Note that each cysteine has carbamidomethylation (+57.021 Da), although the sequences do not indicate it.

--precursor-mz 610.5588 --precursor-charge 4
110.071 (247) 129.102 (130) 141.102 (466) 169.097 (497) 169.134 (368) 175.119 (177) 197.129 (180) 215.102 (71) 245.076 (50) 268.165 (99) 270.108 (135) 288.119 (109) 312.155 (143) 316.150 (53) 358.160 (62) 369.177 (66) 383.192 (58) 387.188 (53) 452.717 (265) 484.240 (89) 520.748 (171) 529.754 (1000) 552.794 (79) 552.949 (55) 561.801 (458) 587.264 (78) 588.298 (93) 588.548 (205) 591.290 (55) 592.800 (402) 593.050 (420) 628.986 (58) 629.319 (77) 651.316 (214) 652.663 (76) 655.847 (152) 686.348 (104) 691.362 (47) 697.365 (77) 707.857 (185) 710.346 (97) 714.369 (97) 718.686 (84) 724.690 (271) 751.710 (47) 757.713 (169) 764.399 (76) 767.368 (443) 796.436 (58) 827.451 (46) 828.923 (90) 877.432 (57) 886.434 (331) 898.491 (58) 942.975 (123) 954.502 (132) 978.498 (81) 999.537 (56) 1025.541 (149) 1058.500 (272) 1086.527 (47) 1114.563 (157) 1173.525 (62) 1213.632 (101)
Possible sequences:
#1 APVDTAIDELLKDPGHGTGVYDR	99%
Mods: none
Formula: C106H167N29O37
Monoisotopic mass: 2438.2078 Da
Precursor mass error: -0.7 ppm
Matched intensity: 78%
Bonds covered: 17 of 22
Precursor neutral mass: 2438.206 Da
Order taken from the database: P14-G15, T18-D22
Fragment matches: imm H (110.071) | a2 (141.102) | b2 (169.097) | int(PV-CO) (169.134) | y1 (175.119) | int(PV) (197.129) | int(VD) (215.102) | int(DE) (245.076) | b3 (268.165) | int(DPG) (270.108) | int(DTA) (288.119) | int(PVD) (312.155) | int(VDT) (316.150) | int(IDE) (358.160) | b4 (383.192) | int(VDTA) (387.188) | y8(2+) (452.717) | b5 (484.240) | y10-H2O(2+) (520.748) | y10(2+) (529.754) | y15(3+) (552.949) | y11(2+) (587.264) | y16(3+) (591.290) | y22(4+) (592.800) | y22(4+) M+1 (593.050) | y17(3+) (628.986) | y17(3+) M+1 (629.319) | y12(2+) (651.316) | y18(3+) (652.663) | y19(3+) (686.348) | b13(2+) (691.362) | y13(2+) (707.857) | y6 (710.346) | y20(3+) (724.690) | y21(3+) (757.713) | y14(2+) (764.399) | y7 (767.368) | y15(2+) (828.923) | y16-H2O(2+) (877.432) | y16(2+) (886.434) | y17(2+) (942.975) | y18(2+) (978.498) | y10 (1058.500) | y20(2+) (1086.527) | y11 (1173.525)

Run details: Protease: trypsin. Mass spectrometer: Orbitrap Exploris 480. Fragmentation method: HCD.